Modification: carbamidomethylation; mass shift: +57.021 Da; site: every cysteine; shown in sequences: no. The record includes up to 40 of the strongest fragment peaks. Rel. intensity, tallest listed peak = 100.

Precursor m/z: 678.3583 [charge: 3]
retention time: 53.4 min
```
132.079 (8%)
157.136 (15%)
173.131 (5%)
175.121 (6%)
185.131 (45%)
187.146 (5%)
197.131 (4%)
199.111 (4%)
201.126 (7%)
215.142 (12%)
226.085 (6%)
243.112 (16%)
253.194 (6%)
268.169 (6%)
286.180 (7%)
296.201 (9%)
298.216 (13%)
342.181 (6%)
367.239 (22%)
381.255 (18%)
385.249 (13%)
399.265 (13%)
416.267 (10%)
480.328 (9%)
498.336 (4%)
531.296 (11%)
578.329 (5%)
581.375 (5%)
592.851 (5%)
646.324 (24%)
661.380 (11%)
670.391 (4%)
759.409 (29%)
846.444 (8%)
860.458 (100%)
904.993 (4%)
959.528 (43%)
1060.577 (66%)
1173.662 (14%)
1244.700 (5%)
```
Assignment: NQVFMDNPNALKPFIER (prob. 90%)
Chemical formula: C91H141N25O26S
Calculated monoisotopic mass: 2032.0200 Da
Precursor error: +16.2 ppm
Precursor neutral mass: 2032.053 Da
Order not fixed by the main ion series: N1-Q2, F4-N7, P8-K12, P13-E16
Identified fragments:
175.121	y(1)
226.085	b(2)-NH3
243.112	b(2)
342.181	b(3)
592.851	y(10)^2+
661.380	y(5)
846.444	y(14)^2+

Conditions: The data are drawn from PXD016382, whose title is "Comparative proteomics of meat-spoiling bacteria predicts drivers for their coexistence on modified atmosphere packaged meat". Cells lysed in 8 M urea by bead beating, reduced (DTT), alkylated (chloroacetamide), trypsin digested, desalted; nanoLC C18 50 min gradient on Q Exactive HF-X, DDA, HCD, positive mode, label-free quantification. Sample details: material: bacterial cells; medium: meat simulation medium; time: exponential growth phase. Protein cleavage by trypsin. Instrument: Q Exactive HF-X (fragmentation by HCD).